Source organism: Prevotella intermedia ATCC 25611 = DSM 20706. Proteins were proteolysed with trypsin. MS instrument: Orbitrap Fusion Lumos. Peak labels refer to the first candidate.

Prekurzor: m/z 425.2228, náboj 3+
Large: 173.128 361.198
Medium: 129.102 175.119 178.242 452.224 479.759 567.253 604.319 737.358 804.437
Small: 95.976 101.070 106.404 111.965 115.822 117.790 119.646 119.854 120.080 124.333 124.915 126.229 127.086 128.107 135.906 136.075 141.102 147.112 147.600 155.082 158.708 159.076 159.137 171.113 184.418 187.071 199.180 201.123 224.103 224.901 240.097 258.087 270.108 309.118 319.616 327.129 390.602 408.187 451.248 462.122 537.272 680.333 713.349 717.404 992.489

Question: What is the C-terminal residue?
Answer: R (arginine).

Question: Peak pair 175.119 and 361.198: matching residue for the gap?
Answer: The residue mass of tryptophan (W) is 186.079, which matches the gap of 186.079.

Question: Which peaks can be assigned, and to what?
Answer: internal GP-CO = 127.086, internal GP = 155.082, a2 = 173.128, y1 = 175.119, b2 = 201.123, internal DGP = 270.108, y2 = 361.198, y7++ = 451.248, y8++ = 479.759, y9++ = 537.272, y4 = 604.319, y5 = 717.404, y6 = 804.437

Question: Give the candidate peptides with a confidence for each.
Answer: TVDGPSLKDWR (prob. 0.99)